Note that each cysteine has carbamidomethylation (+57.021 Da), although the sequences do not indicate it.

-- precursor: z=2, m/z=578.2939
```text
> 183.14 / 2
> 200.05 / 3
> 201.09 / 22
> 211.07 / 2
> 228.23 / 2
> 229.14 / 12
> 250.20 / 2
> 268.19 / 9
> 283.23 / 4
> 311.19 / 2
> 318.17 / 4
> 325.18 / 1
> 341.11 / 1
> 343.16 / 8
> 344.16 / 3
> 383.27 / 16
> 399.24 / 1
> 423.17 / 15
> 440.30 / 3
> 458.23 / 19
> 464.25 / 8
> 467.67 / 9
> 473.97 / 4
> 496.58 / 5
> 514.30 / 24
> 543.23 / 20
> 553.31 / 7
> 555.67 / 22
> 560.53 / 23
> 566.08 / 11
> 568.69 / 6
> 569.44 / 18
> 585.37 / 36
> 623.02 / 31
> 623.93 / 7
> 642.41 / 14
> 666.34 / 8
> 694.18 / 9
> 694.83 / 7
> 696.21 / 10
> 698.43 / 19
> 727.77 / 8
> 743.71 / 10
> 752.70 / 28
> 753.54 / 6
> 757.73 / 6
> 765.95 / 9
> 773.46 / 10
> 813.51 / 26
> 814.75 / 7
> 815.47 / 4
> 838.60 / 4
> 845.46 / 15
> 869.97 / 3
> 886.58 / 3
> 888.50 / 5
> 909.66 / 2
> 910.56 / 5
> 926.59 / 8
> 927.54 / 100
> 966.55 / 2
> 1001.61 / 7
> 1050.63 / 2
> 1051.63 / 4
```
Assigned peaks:
268.19	y2 +LK[+8.0142]
383.27	y3 +D
514.30	y4 +M
585.37	y5 +A
698.43	y6 +I
813.51	y7 +D
927.54	y8 +N
464.25	y8(2+)
229.14	b2 +DI
343.16	b3 +N
458.23	b4 +D
642.41	b6 +IA
773.46	b7 +M
888.50	b8 +D
1001.61	b9 +L
250.20	y2-H2O
910.56	y8-NH3
211.07	b2-H2O
325.18	b3-H2O
440.30	b4-H2O
553.31	b5-H2O
201.09	a2
569.44	p-H2O(2+)
Top hit: DINDIAMDLK[+8.0142]
Conf.: very strong
Mods: a heavy SILAC label on K10 | Error: -0.0 ppm | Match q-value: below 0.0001 | From protein: Bacilliredoxin SAV1428 (SAV1428, Q99U60) | Protein's organism: Staphylococcus aureus

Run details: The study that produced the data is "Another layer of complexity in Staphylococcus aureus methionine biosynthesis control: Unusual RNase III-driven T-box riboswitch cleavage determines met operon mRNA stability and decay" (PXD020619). The sample originates from Staphylococcus aureus subsp. aureus str. Newman. Conditions of this sample: strain: Newman; material: cells; medium: chemically defined medium without methionine; treatment: methionine addition after methionine deprivation; dose: 10 mM methionine. The protease used was trypsin. Fragment masses are of low resolution, good to about 0.5 m/z.